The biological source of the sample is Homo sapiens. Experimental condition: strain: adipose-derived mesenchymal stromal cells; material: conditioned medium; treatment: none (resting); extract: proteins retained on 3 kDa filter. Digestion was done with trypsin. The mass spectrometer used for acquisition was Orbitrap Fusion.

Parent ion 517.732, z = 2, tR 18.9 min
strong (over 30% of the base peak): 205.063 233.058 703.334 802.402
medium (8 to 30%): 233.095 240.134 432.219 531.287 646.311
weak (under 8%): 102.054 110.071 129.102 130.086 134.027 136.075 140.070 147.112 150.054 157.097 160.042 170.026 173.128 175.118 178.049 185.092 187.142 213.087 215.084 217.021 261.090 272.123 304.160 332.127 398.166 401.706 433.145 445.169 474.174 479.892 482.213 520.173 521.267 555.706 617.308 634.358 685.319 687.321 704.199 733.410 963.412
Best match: AC[Carboxymethyl]VGDVQER, 99%
Modified residues: carboxymethylation on C2; Formula: C40H67N13O17S; Calculated monoisotopic mass: 1033.4499 Da; Cleavages seen: 8 of 8; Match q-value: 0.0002; Taxon: Homo sapiens; Observed mass: 1033.449 Da
Assigned peaks:
102.054: immonium E
129.102: internal VG-CO
157.097: internal VG
175.118: y1
205.063: a2
233.058: b2
233.095: internal C[Carboxymethyl]V-CO
261.090: internal C[Carboxymethyl]V
272.123: internal VGD
304.160: y2
332.127: b3
401.706: y7(2+)
432.219: y3
482.213: y8(2+)
531.287: y4
646.311: y5
685.319: y6-H2O
703.334: y6
802.402: y7
963.412: y8